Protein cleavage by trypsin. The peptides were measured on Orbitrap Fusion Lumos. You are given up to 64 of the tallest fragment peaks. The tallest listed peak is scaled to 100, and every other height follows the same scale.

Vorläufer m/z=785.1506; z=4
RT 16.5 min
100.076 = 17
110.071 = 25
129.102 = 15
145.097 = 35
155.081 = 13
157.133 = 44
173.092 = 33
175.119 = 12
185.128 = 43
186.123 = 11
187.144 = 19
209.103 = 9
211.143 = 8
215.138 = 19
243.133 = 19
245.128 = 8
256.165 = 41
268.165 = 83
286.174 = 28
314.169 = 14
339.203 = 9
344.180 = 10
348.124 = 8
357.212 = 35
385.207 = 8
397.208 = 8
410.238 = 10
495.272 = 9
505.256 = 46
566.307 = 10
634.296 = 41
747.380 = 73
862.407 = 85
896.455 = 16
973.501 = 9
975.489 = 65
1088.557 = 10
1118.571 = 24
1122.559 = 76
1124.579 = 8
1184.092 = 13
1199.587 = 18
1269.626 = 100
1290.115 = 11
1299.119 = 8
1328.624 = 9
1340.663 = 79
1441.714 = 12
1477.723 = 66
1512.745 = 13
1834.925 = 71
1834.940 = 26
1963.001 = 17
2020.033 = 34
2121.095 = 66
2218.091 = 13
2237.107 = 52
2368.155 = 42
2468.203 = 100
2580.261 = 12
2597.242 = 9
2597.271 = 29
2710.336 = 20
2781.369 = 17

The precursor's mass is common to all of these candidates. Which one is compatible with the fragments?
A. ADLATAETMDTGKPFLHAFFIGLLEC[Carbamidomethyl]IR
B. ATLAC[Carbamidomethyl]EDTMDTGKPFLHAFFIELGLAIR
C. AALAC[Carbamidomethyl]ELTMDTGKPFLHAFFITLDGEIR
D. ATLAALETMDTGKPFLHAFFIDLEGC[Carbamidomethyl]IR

Answer: D
Tally of matched b and y ions: 1 for A, 5 for B, 3 for C and 23 for D.

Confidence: very high
Fragment assignments: 1269.626 is y10; 2468.203 is y21; 862.407 is y7; 268.165 is b3-18; 1340.663 is y11; 1122.559 is y9; 747.380 is y6; 1834.925 is y15; 1477.723 is y12; 2121.095 is y18; 975.489 is y8; 505.256 is y4; 157.133 is LA-28 internal; 185.128 is LA internal; 634.296 is y5; 256.165 is LAA internal; 357.212 is b4; 145.097 is a2; 2020.033 is y17; 173.092 is b2; 286.174 is b3; 110.071 is imm. H; 1118.571 is y19^2; 2710.336 is y23; 215.138 is TL internal; 187.144 is TL-28 internal; 243.133 is LE internal; 2781.369 is y24; 314.169 is ALE internal; 2218.091 is y19-18; 1184.092 is y20^2; 155.081 is b2-18; 175.119 is y1; 186.123 is GK internal; 1290.115 is y22-18^2; 344.180 is LET internal; 566.307 is PFLHA internal; 410.238 is b5-18; 209.103 is HA internal; 495.272 is PFLH internal; 339.203 is b4-18; 973.501 is y16-17^2; 2597.242 is y22; 245.128 is PF internal; 385.207 is AALE internal; 348.124 is TMD internal; 1299.119 is y22^2